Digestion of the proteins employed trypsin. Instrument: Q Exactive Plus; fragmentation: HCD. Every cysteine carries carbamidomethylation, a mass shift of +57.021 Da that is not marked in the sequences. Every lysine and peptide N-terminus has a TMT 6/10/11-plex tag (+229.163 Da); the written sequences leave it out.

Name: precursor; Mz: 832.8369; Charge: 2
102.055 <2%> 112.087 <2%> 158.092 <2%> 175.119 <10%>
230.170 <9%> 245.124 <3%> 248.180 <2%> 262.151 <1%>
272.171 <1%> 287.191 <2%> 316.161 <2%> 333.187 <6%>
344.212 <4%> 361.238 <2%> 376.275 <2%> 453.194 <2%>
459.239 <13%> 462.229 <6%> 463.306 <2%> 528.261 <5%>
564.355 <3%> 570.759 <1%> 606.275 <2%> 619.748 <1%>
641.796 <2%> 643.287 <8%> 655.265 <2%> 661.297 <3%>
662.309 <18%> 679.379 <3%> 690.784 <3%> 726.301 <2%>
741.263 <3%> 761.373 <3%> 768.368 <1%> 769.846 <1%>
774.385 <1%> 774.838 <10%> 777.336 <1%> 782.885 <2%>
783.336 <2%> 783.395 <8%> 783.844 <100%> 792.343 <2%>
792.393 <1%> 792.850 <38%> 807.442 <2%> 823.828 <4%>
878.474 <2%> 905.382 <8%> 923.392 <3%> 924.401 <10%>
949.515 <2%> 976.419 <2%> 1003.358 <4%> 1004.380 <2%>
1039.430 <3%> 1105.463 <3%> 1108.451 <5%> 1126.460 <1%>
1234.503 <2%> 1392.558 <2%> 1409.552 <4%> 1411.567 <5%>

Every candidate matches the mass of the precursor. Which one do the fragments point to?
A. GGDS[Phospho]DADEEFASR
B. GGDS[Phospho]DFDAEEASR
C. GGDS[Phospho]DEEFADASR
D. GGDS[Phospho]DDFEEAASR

Selected: B, GGDS[Phospho]DFDAEEASR.

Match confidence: near certain
Peak identities: [(102.055, "imm(E)"), (112.087, "imm(R-NH3)"), (158.092, "y1-NH3+"), (175.119, "y1+"), (230.170, "tag ion"), (245.124, "y2-NH3+"), (262.151, "y2+"), (287.191, "b1+"), (316.161, "y3-NH3+"), (333.187, "y3+"), (344.212, "b2+"), (459.239, "b3+"), (462.229, "y4+"), (528.261, "b4-H3PO4+"), (643.287, "b5-H3PO4+"), (662.309, "y6+"), (741.263, "b5+"), (777.336, "y7+"), (783.844, "prec-H3PO4++"), (823.828, "prec-H2O++"), (905.382, "b7-H3PO4+"), (924.401, "y8+"), (976.419, "b8-H3PO4+"), (1003.358, "b7+"), (1039.430, "y9+"), (1105.463, "b9-H3PO4+"), (1108.451, "y10-H3PO4+"), (1234.503, "b10-H3PO4+")]